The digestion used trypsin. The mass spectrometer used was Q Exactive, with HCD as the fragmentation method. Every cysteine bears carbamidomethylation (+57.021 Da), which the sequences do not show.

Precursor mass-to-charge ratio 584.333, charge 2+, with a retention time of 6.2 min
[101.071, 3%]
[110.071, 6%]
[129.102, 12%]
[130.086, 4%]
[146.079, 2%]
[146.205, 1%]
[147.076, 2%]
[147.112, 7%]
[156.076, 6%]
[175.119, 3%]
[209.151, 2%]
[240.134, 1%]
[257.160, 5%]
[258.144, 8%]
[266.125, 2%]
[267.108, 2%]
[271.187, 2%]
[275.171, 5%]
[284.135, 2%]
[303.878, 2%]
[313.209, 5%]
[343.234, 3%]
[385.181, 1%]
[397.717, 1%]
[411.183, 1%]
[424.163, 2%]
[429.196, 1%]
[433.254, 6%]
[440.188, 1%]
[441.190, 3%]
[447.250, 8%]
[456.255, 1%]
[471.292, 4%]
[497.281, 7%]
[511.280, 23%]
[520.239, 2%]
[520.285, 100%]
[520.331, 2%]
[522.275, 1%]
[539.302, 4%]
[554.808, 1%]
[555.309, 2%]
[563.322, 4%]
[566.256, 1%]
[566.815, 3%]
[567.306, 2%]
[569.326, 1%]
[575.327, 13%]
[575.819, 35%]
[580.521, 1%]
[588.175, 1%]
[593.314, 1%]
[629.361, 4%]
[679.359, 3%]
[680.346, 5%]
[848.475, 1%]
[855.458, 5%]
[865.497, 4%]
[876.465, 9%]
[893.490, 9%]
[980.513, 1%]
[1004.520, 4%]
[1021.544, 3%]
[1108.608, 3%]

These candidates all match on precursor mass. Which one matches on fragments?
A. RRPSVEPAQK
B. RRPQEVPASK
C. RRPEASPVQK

(C)
Looking at matched b and y ions, we get 8 for A, 5 for B and 12 for C.

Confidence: confident
Peak identities: 575.819 -> parent-17^2, 511.280 -> b9^2, 575.327 -> parent-18^2, 129.102 -> y1-18, 893.490 -> b8, 876.465 -> b8-17, 447.250 -> b8^2, 258.144 -> y2-17, 147.112 -> y1, 497.281 -> y9-18^2, 275.171 -> y2, 680.346 -> b6-17, 855.458 -> y8, 313.209 -> b2, 257.160 -> y2-18, 130.086 -> y1-17, 629.361 -> y6, 865.497 -> a8, 1004.520 -> b9-17, 539.302 -> b4, 471.292 -> y4, 101.071 -> immonium Q, 1021.544 -> b9, 679.359 -> b6-18, 397.717 -> b7^2, 593.314 -> b5-17, 522.275 -> b4-17